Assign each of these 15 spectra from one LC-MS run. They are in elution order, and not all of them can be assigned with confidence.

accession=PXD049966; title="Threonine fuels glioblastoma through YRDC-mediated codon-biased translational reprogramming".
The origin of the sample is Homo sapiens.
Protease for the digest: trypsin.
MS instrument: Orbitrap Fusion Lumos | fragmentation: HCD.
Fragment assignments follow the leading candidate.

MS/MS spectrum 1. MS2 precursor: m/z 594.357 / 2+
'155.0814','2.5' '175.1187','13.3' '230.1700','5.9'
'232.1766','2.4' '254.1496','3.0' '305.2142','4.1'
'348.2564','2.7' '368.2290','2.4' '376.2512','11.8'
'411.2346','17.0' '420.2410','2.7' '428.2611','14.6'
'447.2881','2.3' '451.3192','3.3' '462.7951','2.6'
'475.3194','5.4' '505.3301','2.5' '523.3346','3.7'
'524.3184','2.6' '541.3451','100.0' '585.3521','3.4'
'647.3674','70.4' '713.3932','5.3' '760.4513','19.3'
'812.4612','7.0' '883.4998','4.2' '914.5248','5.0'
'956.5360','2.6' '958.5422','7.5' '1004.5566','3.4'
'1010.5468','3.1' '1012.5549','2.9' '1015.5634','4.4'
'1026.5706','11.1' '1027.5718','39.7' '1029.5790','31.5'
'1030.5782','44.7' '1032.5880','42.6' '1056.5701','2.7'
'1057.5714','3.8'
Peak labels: 541.3451 = y5 | 647.3674 = b4 | 760.4513 = b5 | 411.2346 = y4-17 | 428.2611 = y4 | 175.1187 = y1 | 376.2512 = b1 | 812.4612 = y8 | 475.3194 = b2 | 713.3932 = y7 | 914.5248 = b7 | 305.2142 = cleaved tag | 585.3521 = precursor-18(2+) | 254.1496 = internal-PGV | 348.2564 = a1 | 524.3184 = y5-17 | 155.0814 = internal-PG
Best candidate: (tmtpro)-AVGDIPGVR, 0.99

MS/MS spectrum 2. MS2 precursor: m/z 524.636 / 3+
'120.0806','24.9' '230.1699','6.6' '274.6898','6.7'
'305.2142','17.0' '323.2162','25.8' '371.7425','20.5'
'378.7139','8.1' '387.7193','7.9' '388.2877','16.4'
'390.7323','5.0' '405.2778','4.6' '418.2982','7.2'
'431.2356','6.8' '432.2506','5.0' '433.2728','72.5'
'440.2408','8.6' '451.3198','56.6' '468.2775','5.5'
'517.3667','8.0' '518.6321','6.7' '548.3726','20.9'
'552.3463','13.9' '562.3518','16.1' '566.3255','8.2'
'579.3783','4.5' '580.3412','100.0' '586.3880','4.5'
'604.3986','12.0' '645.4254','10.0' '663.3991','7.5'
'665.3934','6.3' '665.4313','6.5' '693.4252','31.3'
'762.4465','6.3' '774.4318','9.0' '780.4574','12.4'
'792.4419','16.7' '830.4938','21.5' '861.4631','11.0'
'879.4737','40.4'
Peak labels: 580.3412 = b2 | 433.2728 = b1 | 451.3198 = y1 | 879.4737 = y5 | 693.4252 = b3 | 120.0806 = immonium F | 305.2142 = cleaved tag | 792.4419 = y4 | 562.3518 = y2 | 552.3463 = a2 | 780.4574 = b4 | 861.4631 = y5-18 | 774.4318 = y4-18 | 440.2408 = y5(2+) | 387.7193 = y4-18(2+) | 663.3991 = y3 | 431.2356 = y5-18(2+) | 518.6321 = precursor-18(3+) | 665.4313 = a3 | 762.4465 = b4-18 | 405.2778 = a1
Best candidate: (tmtpro)-QFLSETE(-h2o)K(tmtpro), 0.65; (tmtpro)-QFLSET(-h2o)EK(tmtpro), 0.20; something else, 0.15
Positional isomers that this scan does not fully resolve.

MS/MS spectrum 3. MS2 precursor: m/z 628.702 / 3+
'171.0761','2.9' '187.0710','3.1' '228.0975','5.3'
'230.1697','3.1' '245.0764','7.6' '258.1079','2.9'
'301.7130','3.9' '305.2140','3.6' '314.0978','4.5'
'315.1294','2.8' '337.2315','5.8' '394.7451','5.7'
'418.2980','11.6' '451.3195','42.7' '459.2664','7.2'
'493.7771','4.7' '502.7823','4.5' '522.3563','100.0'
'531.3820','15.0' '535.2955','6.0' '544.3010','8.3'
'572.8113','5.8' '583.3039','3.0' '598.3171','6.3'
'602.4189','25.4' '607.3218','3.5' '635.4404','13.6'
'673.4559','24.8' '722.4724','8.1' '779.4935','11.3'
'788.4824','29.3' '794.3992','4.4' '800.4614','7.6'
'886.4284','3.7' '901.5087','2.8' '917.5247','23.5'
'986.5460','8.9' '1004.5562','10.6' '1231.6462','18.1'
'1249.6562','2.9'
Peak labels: 522.3563 = y2 | 451.3195 = y1 | 788.4824 = b5 | 602.4189 = b3 | 673.4559 = b4 | 917.5247 = b6 | 1231.6462 = b10-18 | 531.3820 = b2 | 635.4404 = y3 | 418.2980 = b1 | 779.4935 = y5 | 1004.5562 = b7 | 986.5460 = b7-18 | 722.4724 = y4 | 245.0764 = internal-DE | 305.2140 = cleaved tag | 187.0710 = internal-AD | 258.1079 = internal-AAD | 1249.6562 = b10
Best candidate: (tmtpro)-ILAADESTGSIAK(tmtpro), 0.99

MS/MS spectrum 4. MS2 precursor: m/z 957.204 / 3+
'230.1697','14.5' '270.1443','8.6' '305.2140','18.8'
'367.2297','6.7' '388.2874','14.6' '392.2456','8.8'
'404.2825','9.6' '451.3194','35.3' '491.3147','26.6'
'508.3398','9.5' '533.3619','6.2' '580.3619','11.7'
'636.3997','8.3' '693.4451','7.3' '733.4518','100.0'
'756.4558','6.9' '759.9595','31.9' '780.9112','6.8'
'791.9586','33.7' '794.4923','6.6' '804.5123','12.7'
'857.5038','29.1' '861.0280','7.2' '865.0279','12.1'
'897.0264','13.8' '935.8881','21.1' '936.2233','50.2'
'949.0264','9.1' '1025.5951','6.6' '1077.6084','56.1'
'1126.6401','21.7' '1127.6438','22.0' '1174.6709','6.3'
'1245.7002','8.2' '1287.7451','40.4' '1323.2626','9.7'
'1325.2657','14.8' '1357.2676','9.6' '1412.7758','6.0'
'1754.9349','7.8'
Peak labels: 733.4518 = y5 | 451.3194 = y1 | 857.5038 = b6 | 491.3147 = b2 | 1127.6438 = b9 isotope | 1126.6401 = b9 | 305.2140 = cleaved tag | 508.3398 = y2 | 949.0264 = y18-18(2+) | 392.2456 = b1 | 270.1443 = internal-PAT | 636.3997 = y4 | 756.4558 = b5 | 367.2297 = y5(2+) | 1025.5951 = b8
Best candidate: (tmtpro)-SVPPATPATPTSPATVDAAVPGAGK(tmtpro) via the M+1 peak, 0.90

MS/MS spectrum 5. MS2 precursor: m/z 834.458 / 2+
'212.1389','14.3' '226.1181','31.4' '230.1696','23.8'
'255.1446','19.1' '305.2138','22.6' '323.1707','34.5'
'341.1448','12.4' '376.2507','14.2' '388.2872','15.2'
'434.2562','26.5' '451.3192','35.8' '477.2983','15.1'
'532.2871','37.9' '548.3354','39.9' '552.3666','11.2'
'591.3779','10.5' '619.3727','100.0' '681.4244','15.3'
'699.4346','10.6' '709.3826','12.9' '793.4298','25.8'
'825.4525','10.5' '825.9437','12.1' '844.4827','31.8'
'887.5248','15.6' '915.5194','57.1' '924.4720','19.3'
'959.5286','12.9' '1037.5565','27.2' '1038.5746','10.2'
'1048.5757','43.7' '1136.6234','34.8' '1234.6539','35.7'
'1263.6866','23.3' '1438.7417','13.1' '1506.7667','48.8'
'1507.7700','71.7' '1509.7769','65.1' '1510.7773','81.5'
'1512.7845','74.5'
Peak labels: 532.2871 = y4 | 1234.6539 = y10 | 1136.6234 = b7 | 1037.5565 = b6 | 434.2562 = b1 | 305.2138 = cleaved tag | 924.4720 = b5 | 255.1446 = y2-17 | 709.3826 = b3 | 959.5286 = y8 | 825.9437 = precursor-17(2+) | 825.4525 = precursor-18(2+)
Best candidate: (tmtpro)-EFQTNLVPYPR, 0.99

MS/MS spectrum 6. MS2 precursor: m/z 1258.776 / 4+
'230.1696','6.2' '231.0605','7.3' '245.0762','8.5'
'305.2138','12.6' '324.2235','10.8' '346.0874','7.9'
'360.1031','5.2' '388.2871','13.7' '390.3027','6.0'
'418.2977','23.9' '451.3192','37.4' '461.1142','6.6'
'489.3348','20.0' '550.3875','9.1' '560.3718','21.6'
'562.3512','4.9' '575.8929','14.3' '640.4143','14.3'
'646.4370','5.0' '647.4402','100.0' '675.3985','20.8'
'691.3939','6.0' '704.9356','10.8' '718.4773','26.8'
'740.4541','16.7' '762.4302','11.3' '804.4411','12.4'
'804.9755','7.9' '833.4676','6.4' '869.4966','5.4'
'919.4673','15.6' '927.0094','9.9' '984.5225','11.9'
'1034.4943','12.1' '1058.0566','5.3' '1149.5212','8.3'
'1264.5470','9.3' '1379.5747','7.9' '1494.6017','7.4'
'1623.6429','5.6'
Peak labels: 647.4402 = y3 | 451.3192 = y1 | 718.4773 = y4 | 418.2977 = b1 | 560.3718 = b3 | 675.3985 = b4 | 489.3348 = b2 | 740.4541 = y8(2+) | 919.4673 = b6 | 575.8929 = y5(2+) | 640.4143 = y6(2+) | 305.2138 = cleaved tag | 804.4411 = b5 | 1034.4943 = b7 | 984.5225 = y12(2+) | 762.4302 = internal-AEEK(tmtpro) | 324.2235 = y3(2+) | 704.9356 = y7(2+) | 927.0094 = y11(2+) | 1264.5470 = b9 | 550.3875 = y2 | 245.0762 = internal-DE | 1149.5212 = b8 | 804.9755 = y9(2+) | 1379.5747 = b10 | 346.0874 = internal-DDD | 1494.6017 = b11 | 231.0605 = internal-DD | 461.1142 = internal-DDDD | 691.3939 = internal-EEK(tmtpro) | 390.3027 = a1 | 1623.6429 = b12 | 869.4966 = y10(2+) | 1058.0566 = y13(2+) | 360.1031 = internal-DED | 562.3512 = internal-EK(tmtpro)
Best candidate: (tmtpro)-LAADEDDDDDDEEDDDEDDDDDDFDDEEAEEK(tmtpro)APVK(tmtpro) via the M+1 peak, 0.99

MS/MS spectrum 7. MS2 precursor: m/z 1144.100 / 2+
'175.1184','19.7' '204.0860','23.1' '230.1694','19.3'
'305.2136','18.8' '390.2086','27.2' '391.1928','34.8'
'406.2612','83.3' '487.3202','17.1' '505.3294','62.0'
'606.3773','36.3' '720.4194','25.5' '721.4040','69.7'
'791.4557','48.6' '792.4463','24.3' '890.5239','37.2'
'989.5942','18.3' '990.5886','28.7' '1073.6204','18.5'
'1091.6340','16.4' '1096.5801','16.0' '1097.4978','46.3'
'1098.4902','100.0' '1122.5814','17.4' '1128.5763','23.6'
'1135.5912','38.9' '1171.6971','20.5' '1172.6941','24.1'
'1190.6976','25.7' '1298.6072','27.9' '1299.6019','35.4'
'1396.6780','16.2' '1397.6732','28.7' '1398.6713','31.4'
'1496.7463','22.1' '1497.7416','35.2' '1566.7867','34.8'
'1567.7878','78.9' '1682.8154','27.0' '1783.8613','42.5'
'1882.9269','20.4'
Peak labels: no ion series assigned
Best candidate: no peptide assigned

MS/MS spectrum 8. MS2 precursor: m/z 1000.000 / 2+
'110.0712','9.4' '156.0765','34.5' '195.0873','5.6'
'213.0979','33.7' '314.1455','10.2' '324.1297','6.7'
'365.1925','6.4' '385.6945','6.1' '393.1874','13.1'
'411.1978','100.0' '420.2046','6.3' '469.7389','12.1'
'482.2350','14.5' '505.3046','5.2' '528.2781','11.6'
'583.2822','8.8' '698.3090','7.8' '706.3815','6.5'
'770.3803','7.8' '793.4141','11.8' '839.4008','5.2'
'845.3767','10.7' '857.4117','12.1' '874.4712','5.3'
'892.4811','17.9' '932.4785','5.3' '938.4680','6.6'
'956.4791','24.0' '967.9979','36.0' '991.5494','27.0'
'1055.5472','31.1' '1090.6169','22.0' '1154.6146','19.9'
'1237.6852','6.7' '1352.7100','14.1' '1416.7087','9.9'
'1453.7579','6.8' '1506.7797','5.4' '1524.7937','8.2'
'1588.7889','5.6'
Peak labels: 411.1978 = y4 | 967.9979 = precursor-64(2+) | 156.0765 = y1 | 213.0979 = y2 | 1055.5472 = b7 | 991.5494 = b7-64 | 956.4791 = b6 | 1090.6169 = b8-64 | 1154.6146 = b8 | 892.4811 = b6-64 | 482.2350 = y5 | 1352.7100 = b10-64 | 393.1874 = y4-18 | 857.4117 = b5 | 793.4141 = b5-64 | 845.3767 = y8 | 314.1455 = y3 | 1416.7087 = b10 | 110.0712 = immonium H | 583.2822 = y6 | 1524.7937 = b12-64 | 698.3090 = y7 | 770.3803 = b4 | 1453.7579 = b11-64 | 1237.6852 = b9-64 | 938.4680 = b6-18 | 706.3815 = b4-64 | 195.0873 = y2-18 | 1588.7889 = b12 | 839.4008 = b5-18
Best candidate: (tmtpro)-GM(ox)NFSVVVFDTAPTGH, 0.99

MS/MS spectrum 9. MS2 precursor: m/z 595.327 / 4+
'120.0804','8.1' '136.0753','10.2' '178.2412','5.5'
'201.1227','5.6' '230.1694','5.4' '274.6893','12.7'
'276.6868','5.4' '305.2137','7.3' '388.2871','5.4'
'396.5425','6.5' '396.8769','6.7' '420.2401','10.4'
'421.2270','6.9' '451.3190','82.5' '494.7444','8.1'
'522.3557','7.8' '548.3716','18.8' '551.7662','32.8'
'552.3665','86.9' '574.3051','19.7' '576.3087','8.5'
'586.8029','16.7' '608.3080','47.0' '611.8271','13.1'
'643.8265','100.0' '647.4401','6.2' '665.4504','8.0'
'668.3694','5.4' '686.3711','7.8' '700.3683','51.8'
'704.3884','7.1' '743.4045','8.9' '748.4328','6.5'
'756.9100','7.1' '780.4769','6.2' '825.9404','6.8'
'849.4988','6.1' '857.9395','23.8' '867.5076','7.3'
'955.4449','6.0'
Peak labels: 451.3190 = y1 | 548.3716 = y2 | 274.6893 = y2(2+) | 136.0753 = immonium Y | 305.2137 = cleaved tag | 748.4328 = b4 | 647.4401 = y3
Best candidate: (tmtpro)-VC(cam)ALYIM(ox)AGTVDDVPK(tmtpro) via the M+2 peak, 0.55; something else, 0.45

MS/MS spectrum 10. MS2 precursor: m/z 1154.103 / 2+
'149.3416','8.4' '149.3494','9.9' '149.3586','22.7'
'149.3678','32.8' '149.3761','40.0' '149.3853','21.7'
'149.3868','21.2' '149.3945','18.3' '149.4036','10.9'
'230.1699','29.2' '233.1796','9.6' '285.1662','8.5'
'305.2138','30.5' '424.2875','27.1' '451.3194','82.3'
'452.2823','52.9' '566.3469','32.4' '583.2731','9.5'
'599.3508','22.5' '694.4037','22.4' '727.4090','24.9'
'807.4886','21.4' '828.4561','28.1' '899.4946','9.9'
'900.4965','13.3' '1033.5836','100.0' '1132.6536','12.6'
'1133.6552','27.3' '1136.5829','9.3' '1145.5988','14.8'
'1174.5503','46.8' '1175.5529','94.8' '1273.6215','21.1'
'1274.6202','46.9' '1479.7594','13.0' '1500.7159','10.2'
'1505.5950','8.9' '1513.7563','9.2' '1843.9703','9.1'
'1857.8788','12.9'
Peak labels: 1033.5836 = y6 | 1175.5529 = b7 isotope | 451.3194 = y1 | 452.2823 = b1 | 1274.6202 = b8 isotope | 1174.5503 = b7 | 566.3469 = y2 | 305.2138 = cleaved tag | 828.4561 = b4 | 1133.6552 = y7 isotope | 424.2875 = a1 | 727.4090 = b3 | 599.3508 = b2 | 694.4037 = y3 | 807.4886 = y4 | 1273.6215 = b8 | 900.4965 = b5 isotope | 1132.6536 = y7 | 899.4946 = b5 | 583.2731 = internal-PELQD
Best candidate: (tmtpro)-FFQTAC(cam)DVPELQDK(tmtpro) via the M+1 peak, 0.99

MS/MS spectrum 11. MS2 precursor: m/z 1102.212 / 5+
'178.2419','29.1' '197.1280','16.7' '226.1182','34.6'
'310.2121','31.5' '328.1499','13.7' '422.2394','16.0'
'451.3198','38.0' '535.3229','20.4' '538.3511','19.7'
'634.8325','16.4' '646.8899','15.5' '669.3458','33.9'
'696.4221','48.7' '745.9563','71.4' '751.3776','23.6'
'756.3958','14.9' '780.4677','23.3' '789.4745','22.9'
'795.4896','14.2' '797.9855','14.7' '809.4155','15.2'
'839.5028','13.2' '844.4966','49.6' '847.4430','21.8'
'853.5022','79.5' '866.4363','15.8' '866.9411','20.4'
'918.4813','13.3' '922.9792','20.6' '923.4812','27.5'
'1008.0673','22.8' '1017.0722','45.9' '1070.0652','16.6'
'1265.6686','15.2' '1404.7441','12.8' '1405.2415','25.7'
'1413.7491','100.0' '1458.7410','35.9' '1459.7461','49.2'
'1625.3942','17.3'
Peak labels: 1413.7491 = y21(2+) | 853.5022 = b10(2+) | 745.9563 = b8(2+) | 844.4966 = b10-18(2+) | 696.4221 = b7(2+) | 1017.0722 = b13(2+) | 451.3198 = y1 | 226.1182 = internal-QP | 310.2121 = internal-PVL | 1405.2415 = y21-17(2+) | 780.4677 = b9-18(2+) | 789.4745 = b9(2+) | 1008.0673 = b13-18(2+) | 535.3229 = internal-PQPVL | 538.3511 = y2 | 197.1280 = internal-PV | 422.2394 = internal-PQPV | 646.8899 = b6(2+) | 795.4896 = y5 | 328.1499 = internal-PTE | 1404.7441 = y21-18(2+)
Best candidate: (tmtpro)-K(tmtpro)EPEVTVVSQPTEPQPVLIPSININSDSGENK(tmtpro)EEIGSLSK(tmtpro) via the M+1 peak, 0.85; something else, 0.15

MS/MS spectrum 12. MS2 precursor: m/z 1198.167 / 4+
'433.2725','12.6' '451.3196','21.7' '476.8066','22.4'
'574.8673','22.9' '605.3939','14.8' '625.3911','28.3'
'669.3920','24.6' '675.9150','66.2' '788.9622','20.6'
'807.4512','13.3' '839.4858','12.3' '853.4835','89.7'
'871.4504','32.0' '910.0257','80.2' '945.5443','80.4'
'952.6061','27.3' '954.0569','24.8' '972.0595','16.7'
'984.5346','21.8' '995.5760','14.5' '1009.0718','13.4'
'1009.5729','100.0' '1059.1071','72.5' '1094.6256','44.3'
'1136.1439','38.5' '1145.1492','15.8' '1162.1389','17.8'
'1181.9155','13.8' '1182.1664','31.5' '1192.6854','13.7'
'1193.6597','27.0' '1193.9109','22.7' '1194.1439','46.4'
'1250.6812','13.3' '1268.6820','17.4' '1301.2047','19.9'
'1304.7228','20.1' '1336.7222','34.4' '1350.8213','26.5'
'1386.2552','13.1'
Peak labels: 1009.5729 = b13(2+) | 853.4835 = b10(2+) | 945.5443 = b12(2+) | 910.0257 = b11(2+) | 1059.1071 = b14(2+) | 675.9150 = b7(2+) | 1194.1439 = y17(2+) | 1094.6256 = b15(2+) | 1136.1439 = b16-18(2+) | 1336.7222 = y20(2+) | 871.4504 = y5 | 1182.1664 = precursor-64(4+) isotope | 625.3911 = b6(2+) | 952.6061 = b3 | 1193.6597 = precursor-17(4+) | 1350.8213 = b7 | 669.3920 = y3 | 574.8673 = b5(2+) | 1193.9109 = precursor-17(4+) isotope | 476.8066 = b3(2+) | 984.5346 = y6 | 451.3196 = y1 | 788.9622 = b9(2+) | 1304.7228 = y20-64(2+) | 1301.2047 = y19(2+) | 1162.1389 = y17-64(2+) | 1268.6820 = y9 | 972.0595 = y12(2+) | 1145.1492 = b16(2+) | 605.3939 = y3-64 | 1181.9155 = precursor-64(4+) | 1192.6854 = b17-18(2+) | 1250.6812 = y18(2+) | 807.4512 = y5-64 | 1386.2552 = y21(2+) | 433.2725 = b1
Best candidate: (tmtpro)-QSK(tmtpro)PVTTPEEIAQVATISANGDK(tmtpro)EIGNIISDAM(ox)K(tmtpro) via the M+1 peak, 0.99

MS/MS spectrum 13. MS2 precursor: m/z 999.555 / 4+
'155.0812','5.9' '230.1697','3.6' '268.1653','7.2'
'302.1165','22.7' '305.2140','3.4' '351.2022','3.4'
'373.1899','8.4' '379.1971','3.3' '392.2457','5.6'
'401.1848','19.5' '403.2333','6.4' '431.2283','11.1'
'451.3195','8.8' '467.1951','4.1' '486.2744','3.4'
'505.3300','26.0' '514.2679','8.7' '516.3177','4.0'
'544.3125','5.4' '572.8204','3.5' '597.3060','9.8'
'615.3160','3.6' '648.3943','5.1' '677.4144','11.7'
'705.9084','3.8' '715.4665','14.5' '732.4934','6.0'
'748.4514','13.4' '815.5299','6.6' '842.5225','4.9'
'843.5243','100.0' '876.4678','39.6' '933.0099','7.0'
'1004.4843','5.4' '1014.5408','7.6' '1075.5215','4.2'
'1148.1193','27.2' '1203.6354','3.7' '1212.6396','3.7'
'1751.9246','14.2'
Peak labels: 843.5243 = b5 | 876.4678 = y10(2+) | 1148.1193 = y15(2+) | 505.3300 = b2 | 302.1165 = internal-PGM(ox) | 401.1848 = internal-PGM(ox)V | 715.4665 = b4 | 1751.9246 = y10 | 748.4514 = y4 | 677.4144 = y3 | 431.2283 = internal-PGIY | 451.3195 = y1 | 514.2679 = internal-PGM(ox)VI | 1014.5408 = y12(2+) | 268.1653 = internal-PGI | 933.0099 = y11(2+) | 815.5299 = a5 | 155.0812 = internal-PG | 392.2457 = b1 | 1004.4843 = internal-PEDDK(tmtpro)D | 544.3125 = internal-PGIYI | 648.3943 = y6(2+) | 705.9084 = y7(2+) | 1212.6396 = y16(2+) | 1203.6354 = y16-18(2+) | 615.3160 = internal-PGM(ox)VIT | 305.2140 = cleaved tag
Best candidate: (tmtpro)-SLPLQPGM(ox)VITIEPGIYIPEDDK(tmtpro)DAPEK(tmtpro) via the M+1 peak, 0.85; (tmtpro)-SLPLQP(ox)GMVITIEPGIYIPEDDK(tmtpro)DAPEK(tmtpro) via the M+1 peak, 0.10
Positional isomers that this scan does not fully resolve.

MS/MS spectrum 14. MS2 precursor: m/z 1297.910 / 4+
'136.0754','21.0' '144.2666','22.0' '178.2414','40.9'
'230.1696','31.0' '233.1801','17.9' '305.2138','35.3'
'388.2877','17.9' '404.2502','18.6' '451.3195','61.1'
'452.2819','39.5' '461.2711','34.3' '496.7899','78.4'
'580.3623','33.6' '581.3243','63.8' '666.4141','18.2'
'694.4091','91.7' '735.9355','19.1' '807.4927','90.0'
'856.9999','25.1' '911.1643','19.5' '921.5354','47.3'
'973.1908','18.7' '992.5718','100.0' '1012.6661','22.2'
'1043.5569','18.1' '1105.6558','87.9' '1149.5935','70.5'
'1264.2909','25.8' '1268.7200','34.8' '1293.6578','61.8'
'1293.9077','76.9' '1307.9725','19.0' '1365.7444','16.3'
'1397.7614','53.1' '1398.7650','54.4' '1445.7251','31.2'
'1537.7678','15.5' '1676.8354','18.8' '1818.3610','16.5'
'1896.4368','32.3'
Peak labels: 992.5718 = b6 | 694.4091 = b3 | 807.4927 = b4 | 1105.6558 = b7 | 1149.5935 = y14(2+) | 581.3243 = b2 | 451.3195 = y1 | 1398.7650 = b9 isotope | 1397.7614 = b9 | 921.5354 = b5 | 452.2819 = b1 | 305.2138 = cleaved tag | 1268.7200 = b8 | 580.3623 = y2 | 1445.7251 = b18(2+) | 1264.2909 = y23(3+) | 856.9999 = y9(2+) | 1012.6661 = y3 | 136.0754 = immonium Y | 735.9355 = y7(2+) | 666.4141 = a3 | 1043.5569 = y12(2+) | 1365.7444 = y15(2+)
Best candidate: (tmtpro)-FEIINAIYEPTEEEC(cam)EWK(tmtpro)PDEEDEISEELK(tmtpro)EK(tmtpro) via the M+1 peak, 0.99

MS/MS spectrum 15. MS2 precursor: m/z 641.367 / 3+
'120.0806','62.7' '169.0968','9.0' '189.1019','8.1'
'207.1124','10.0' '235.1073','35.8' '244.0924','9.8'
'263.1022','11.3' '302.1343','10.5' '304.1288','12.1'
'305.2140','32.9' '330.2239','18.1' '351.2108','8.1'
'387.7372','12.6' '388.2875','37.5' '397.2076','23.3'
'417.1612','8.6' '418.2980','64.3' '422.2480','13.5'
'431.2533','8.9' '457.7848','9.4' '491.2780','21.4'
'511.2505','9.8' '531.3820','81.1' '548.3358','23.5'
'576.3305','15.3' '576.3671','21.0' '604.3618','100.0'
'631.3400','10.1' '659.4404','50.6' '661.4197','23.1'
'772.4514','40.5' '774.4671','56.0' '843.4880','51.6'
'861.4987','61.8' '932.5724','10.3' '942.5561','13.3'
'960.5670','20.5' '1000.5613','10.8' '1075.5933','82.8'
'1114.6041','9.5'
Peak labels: 604.3618 = b3 | 120.0806 = immonium F | 772.4514 = b5 | 305.2140 = cleaved tag | 548.3358 = y2 | 397.2076 = internal-PALD | 661.4197 = y3 | 491.2780 = b2 | 576.3671 = a3 | 1000.5613 = b7 | 511.2505 = internal-PALDN | 1114.6041 = b8
Best candidate: (tmtpro)-EGIPALDNFLD(-h2o)K(tmtpro), 0.90